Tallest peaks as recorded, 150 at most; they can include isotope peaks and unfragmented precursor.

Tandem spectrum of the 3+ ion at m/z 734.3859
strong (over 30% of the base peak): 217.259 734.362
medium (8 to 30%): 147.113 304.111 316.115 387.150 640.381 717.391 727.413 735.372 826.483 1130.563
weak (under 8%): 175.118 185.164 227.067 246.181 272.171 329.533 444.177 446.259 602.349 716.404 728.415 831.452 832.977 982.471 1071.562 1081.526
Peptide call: RVVLGDSVSTGPSDQTGVAEVK (confidence 0.90)
Formula: C92H157N27O35 | Calculated mass: 2200.1335 Da | Mass error: +1.1 ppm | Bond coverage: 9 of 21 | Protein match: Guided entry of tail-anchored proteins factor (CAMLG, Q32LF9) | Species: Bos taurus | Observed mass: 2200.136 Da
Peak identities: 147.11 y1; 246.18 y2; 446.26 y4; 602.35 y6; 831.45 y8; 1130.56 y11; 640.38 b6; 727.41 b7; 826.48 b8; 1071.56 b11; 728.42 b7 13C

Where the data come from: This sample is of Bos taurus origin. Sample details: material: anterior pituitary; treatment: high plane of nutrition; time: 21 weeks of age. Digestion was done with trypsin. Acquisition details: instrument Q Exactive HF, fragmentation HCD.